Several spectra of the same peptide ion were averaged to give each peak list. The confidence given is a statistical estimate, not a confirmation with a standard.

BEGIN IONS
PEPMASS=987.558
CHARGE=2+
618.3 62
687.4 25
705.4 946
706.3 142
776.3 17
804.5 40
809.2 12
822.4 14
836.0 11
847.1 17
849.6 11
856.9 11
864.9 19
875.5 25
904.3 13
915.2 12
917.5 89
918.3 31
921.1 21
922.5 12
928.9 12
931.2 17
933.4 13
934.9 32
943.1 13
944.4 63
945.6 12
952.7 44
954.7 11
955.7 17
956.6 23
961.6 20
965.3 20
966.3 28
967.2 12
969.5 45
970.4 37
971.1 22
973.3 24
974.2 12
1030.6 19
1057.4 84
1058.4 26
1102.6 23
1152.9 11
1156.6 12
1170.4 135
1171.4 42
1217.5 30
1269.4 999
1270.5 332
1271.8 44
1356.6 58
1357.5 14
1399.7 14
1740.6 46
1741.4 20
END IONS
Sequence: Q(pyro)LGPPVQQIILVSPMGVSK [99%]
Mods: cyclisation to pyroglutamate on Q1; Molecular formula: C90H152N22O25S; Calculated monoisotopic mass: 1973.1020 Da; Matched intensity: 80%; Backbone bonds with an ion: 7 of 18; Protein match: General vesicular transport factor p115 (Uso1, P41542); Protein positions: 152-170; Protein's organism: Rattus norvegicus
Matched peaks: 1269.4 [b12]; 705.4 [y7]; 1270.5 [b12 M+1]; 706.3 [y7 M+1]; 1170.4 [b11]; 917.5 [y9]; 1057.4 [b10]; 944.4 [b9]; 618.3 [y6]; 1356.6 [b13]; 1271.8 [y12]; 1171.4 [b11 M+1]; 804.5 [y8]; 1058.4 [b10 M+1]; 687.4 [y7-H2O]; 875.5 [y17++]; 1357.5 [b13 M+1]; 945.6 [b9 M+1]

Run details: The sample was obtained from Rattus norvegicus. The fragmentation method was CID. Fragments were measured at unit resolution, so match them within 0.5 m/z.